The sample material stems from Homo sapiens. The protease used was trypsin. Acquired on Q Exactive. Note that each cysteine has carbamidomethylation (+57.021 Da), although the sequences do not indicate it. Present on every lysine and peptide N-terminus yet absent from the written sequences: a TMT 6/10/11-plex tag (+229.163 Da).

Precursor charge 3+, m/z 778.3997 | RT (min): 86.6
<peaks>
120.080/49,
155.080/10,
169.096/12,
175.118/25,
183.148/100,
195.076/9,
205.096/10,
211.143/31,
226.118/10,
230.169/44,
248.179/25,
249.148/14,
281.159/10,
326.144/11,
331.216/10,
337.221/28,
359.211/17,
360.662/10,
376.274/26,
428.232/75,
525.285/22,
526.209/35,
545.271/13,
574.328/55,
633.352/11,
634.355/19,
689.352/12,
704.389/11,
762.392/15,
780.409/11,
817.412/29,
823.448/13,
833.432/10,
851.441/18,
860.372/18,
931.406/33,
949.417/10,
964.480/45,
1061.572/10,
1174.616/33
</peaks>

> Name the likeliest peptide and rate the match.
- ES[Phospho]PPASAPIPLFGADTIGQR (prob. 0.99)

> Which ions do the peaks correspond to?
[(120.08, "imm. F"), (169.10, "PA internal"), (175.12, "y_1"), (183.15, "PI-CO internal"), (205.10, "FG internal"), (211.14, "PI internal"), (230.17, "tag ion"), (331.22, "a_1"), (359.21, "b_1"), (428.23, "b_2-H3PO4"), (525.29, "b_3-H3PO4"), (526.21, "b_2"), (574.33, "y_5"), (689.35, "y_6"), (780.41, "b_6-H3PO4"), (817.41, "y_8"), (851.44, "b_7-H3PO4"), (860.37, "b_6-H2O"), (931.41, "b_7-H2O"), (949.42, "b_7"), (964.48, "y_9"), (1061.57, "b_9-H3PO4"), (1174.62, "y_11")]

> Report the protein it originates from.
Tetratricopeptide repeat protein 28 (TTC28, Q96AY4), residues 27 to 46.